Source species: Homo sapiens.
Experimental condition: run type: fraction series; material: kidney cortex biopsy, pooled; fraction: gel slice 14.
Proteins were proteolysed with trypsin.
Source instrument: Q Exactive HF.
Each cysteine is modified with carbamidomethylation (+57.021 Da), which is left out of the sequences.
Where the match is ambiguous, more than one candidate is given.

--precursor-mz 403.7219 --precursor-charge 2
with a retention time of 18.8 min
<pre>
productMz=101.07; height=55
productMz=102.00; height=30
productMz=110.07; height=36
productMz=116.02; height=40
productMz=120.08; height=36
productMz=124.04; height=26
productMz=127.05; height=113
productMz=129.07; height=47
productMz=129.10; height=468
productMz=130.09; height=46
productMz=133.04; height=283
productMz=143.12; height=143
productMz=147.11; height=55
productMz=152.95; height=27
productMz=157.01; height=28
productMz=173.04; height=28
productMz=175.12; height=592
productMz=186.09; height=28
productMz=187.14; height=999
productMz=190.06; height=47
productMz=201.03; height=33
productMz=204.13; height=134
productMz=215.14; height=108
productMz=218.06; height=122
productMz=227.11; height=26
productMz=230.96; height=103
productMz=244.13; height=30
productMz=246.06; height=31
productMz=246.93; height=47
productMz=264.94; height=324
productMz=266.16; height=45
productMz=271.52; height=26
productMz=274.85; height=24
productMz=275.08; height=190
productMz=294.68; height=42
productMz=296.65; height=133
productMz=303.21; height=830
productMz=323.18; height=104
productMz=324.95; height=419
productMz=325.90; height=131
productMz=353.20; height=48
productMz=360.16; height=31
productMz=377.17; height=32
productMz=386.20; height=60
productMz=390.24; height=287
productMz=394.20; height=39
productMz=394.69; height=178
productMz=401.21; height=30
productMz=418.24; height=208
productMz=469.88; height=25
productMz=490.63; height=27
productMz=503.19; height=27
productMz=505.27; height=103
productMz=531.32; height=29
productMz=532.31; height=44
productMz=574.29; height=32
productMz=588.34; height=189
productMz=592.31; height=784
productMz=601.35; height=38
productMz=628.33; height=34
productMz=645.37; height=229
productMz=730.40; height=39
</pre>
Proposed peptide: TLSDKSR, probability 95%
Chemical formula: C32H59N11O13
Calculated monoisotopic mass: 805.4294 Da
Precursor error: -0.2 ppm
Intensity explained: 36%
Backbone bonds with an ion: 5 of 6
Precursor neutral mass: 805.429 Da
Identified fragments: a2 187.14 | y5 592.31 | y1 175.12 | y3 390.24 | y5^2 296.65 | b2 215.14 | y4 505.27 | y6^2 353.20 | y5-H2O 574.29 | y4-H2O^2 244.13
Likely also present: CGGIDKR (2+, m/z 403.20): b2 218.06 | b3 275.08 | y2 303.21 | y3 418.24 | b5 503.19 | y4 531.32 | y5 588.34 | y6 645.37